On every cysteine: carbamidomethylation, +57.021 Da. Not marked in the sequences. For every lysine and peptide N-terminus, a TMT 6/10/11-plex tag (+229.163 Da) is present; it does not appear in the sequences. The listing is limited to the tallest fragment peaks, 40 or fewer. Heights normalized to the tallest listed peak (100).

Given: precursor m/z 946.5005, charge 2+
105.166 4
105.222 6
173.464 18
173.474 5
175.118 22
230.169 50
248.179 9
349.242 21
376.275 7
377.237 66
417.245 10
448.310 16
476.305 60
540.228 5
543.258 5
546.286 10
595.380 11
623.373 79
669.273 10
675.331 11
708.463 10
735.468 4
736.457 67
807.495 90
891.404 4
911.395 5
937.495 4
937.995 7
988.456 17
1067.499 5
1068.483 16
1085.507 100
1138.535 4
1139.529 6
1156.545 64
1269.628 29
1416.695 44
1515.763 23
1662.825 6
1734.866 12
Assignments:
mz,ion
1085.507,y9
807.495,b5
623.373,b3
736.457,b4
377.237,b1
1156.545,y10
476.305,b2
230.169,whole tag
1416.695,y12
1269.628,y11
1515.763,y13
175.118,y1
349.242,a1
988.456,y8
448.310,a2
1068.483,y9-NH3
675.331,y5
595.380,a3
417.245,y3
546.286,y4
708.463,a4
669.273,internal PPSEEE
937.995,precursor-NH3^2
1139.529,y10-H2O iso1
540.228,internal PPSEE
1067.499,y9-H2O
543.258,y9^2
937.495,precursor-H2O^2
1138.535,y10-H2O
891.404,y7
Potential peptides: {"FVFIAPPSEEELER": "99%"}
Mods: only the fixed ones; Elemental formula: C85[13C]4H135N18[15N]O26; Theoretical neutral mass: 1890.9930 Da; Precursor mass error: -3.5 ppm; Matched intensity: 92%; Backbone bonds with an ion: 11 of 13; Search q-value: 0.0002; Neutral mass: 1890.986 Da

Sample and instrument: This one is from Thermochaetoides thermophila. The study asks how the thermophilic fungus Chaetomium thermophilum adapts to high temperature. Mycelia grown for 3 days at the minimum, optimum and maximum growth temperatures (30, 50 and 55 °C) were compared by TMT-labelled quantitative proteomics and HILIC-enriched N-glycoproteomics. Conditions of this sample: strain: CGMCC 3.17990; material: mycelium; medium: CCM medium; time: 3 days growth; temperature: 30, 50 and 55 °C mixed in one TMT set; fraction: 10. The protein sample was treated with trypsin for digestion. Spectra were acquired by HCD fragmentation; the instrument was Q Exactive Plus.